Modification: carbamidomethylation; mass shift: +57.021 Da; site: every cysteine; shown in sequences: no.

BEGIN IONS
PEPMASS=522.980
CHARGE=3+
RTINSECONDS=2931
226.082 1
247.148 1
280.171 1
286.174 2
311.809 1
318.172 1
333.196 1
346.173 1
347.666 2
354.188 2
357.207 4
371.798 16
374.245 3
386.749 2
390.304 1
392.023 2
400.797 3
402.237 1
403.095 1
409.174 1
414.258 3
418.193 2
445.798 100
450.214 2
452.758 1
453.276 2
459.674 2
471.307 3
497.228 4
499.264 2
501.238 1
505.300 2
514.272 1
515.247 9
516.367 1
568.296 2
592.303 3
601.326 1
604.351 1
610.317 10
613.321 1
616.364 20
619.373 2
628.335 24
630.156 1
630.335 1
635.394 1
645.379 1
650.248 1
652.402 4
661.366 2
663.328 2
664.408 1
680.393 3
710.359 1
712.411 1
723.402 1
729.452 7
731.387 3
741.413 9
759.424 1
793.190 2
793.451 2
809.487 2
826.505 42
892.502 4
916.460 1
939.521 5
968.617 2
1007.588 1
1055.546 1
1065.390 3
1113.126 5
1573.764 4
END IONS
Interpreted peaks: {"374.245": "y(3)", "616.364": "y(5)", "729.452": "y(6)", "826.505": "y(7)", "515.247": "b(5)", "628.335": "b(6)", "741.413": "b(7)", "357.207": "y(3)-NH3", "712.411": "y(6)-NH3", "809.487": "y(7)-NH3", "497.228": "b(5)-H2O", "610.317": "b(6)-H2O", "723.402": "b(7)-H2O"}
Peptide: KDPSSILPILENLK (highly likely, 90%)
Mods: none
Chemical formula: C71H123N17O22
Monoisotopic mass: 1565.9029 Da
Matched intensity: 38%
Cleavages seen: 6 of 13
Taxon: Flavobacterium johnsoniae
Residues whose order the peaks leave open: K1-S5, L10-E11, N12-K14

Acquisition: Taxon: Flavobacterium johnsoniae. Digestion: trypsin. The experiment used timsTOF Pro as its mass spectrometer.